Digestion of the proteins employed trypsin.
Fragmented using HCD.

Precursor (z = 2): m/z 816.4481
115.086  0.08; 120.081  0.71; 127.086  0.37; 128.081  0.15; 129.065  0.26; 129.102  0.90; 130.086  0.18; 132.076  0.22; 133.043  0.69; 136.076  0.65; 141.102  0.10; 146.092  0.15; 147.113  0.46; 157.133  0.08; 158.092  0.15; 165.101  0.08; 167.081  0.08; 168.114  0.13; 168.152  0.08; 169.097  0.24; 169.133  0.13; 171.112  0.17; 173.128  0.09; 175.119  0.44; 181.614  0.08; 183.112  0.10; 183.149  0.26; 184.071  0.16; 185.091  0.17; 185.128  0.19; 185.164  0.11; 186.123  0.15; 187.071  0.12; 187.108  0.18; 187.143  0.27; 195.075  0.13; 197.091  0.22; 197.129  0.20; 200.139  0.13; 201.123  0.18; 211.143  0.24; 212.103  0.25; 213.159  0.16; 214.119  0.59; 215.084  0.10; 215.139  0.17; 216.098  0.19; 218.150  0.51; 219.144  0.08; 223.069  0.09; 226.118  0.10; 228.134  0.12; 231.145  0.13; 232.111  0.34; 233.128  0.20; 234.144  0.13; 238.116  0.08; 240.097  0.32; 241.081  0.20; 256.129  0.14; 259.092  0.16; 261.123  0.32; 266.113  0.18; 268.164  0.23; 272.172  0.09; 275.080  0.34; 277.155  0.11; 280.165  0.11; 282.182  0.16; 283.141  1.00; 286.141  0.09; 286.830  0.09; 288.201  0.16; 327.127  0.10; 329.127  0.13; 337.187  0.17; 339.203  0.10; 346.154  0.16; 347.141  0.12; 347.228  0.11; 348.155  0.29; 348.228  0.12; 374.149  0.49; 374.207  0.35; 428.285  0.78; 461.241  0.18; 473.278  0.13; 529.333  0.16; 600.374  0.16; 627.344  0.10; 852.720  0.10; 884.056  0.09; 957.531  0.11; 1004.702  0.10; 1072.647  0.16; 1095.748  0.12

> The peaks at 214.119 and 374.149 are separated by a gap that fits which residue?
Measured gap 160.030 versus residue mass 160.031: a match to cysteine (C) with carbamidomethylation.

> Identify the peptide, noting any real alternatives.
* VNC[+57.0215]VSPYLVATPLAK: secure, 99%

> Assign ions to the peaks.
y1+ = 147.113 | y2+ = 218.150 | y4+ = 428.285 | y5+ = 529.333 | y6+ = 600.374 | y10+ = 1072.647 | b2+ = 214.119 | b3+ = 374.149 | y1-H2O+ = 129.102 | y1-NH3+ = 130.086 | y2-H2O+ = 200.139 | y2-NH3+ = 201.123 | b2-NH3+ = 197.091 | a2+ = 186.123 | a3+ = 346.154 | PLA internal = 282.182 | C[+57.0215]VS-H2O internal = 329.127 | C[+57.0215]VS internal = 347.141 | SPY internal = 348.155 | PYL internal = 374.207 | SPYL internal = 461.241 | PYLV internal = 473.278 | imm. C(cam) = 133.043 | imm. Y = 136.076

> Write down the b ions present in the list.
b2 and b3.

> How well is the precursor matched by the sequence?
The theoretical value, m/z 816.4449, yields a relative error of +3.9 ppm.